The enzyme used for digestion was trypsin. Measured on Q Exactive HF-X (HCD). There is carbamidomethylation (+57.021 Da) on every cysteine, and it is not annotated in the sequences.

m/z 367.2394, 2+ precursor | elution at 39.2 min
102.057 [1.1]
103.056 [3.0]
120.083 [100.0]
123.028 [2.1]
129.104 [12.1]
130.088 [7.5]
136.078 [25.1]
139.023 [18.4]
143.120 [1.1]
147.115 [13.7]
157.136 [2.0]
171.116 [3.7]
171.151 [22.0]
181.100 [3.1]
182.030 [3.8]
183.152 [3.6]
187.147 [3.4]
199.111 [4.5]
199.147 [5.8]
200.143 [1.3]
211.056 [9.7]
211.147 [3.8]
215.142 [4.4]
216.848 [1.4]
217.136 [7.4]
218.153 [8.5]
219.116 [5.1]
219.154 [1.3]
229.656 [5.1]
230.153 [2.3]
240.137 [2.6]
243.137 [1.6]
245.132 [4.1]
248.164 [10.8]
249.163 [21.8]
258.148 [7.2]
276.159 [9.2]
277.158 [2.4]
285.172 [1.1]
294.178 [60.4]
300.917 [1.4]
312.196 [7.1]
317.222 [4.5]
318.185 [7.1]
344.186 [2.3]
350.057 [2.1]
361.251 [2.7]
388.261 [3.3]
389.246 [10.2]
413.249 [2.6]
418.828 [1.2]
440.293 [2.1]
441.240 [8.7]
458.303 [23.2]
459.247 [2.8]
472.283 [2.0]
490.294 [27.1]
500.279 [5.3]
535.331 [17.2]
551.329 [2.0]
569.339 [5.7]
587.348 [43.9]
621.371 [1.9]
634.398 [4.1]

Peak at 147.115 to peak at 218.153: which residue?
A difference of 71.038 is observed; it matches alanine (A), residue mass 71.037.

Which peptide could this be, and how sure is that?
VVFAVAK
How sure: 0.99
Also possible: none

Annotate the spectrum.
120.083: immonium F, 129.104: y1-H2O, 130.088: y1-NH3, 147.115: y1, 171.151: a2, 199.147: b2, 200.143: y2-H2O, 218.153: y2, 317.222: y3, 318.185: int. VFA, 388.261: y4, 535.331: y5, 634.398: y6

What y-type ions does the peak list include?
y1, y2, y3, y4, y5 and y6.

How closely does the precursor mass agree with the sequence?
By calculation the m/z is 367.2340, which means an error of +14.8 ppm.

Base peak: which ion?
Ion immonium F is the peak at m/z 120.083: the immonium ion of phenylalanine.